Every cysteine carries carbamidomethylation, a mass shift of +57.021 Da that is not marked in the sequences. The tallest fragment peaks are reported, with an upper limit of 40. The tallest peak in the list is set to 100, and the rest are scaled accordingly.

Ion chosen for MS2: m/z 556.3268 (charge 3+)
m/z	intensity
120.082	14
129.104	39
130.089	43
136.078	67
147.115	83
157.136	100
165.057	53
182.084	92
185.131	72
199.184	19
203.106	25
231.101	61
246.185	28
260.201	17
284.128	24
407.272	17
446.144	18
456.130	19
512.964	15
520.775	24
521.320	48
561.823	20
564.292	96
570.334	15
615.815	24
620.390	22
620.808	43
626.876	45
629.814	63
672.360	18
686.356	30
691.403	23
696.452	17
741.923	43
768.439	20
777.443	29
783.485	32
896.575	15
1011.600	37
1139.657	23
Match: IATELQDLSHSLLVK - 99%
Modified residues: none | Monoisotopic mass: 1665.9301 Da | Mass error: +17.0 ppm | Cleavages seen: 11 of 14 | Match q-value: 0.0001 | Order taken from the database: H10-L13
Peak labels: 147.115 -> y1, 246.185 -> y2, 696.452 -> y6, 783.485 -> y7, 896.575 -> y8, 1011.600 -> y9, 1139.657 -> y10, 570.334 -> y10^2, 626.876 -> y11^2, 691.403 -> y12^2, 741.923 -> y13^2, 777.443 -> y14^2, 185.131 -> b2, 129.104 -> y1-H2O, 130.089 -> y1-NH3, 561.823 -> y10-NH3^2, 768.439 -> y14-H2O^2, 157.136 -> a2

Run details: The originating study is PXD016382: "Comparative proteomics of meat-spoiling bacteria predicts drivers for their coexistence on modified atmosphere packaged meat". Conditions of this sample: material: bacterial cells; medium: meat simulation medium; time: exponential growth phase. Digestion was done with trypsin. Run on Q Exactive HF-X, fragmented with HCD.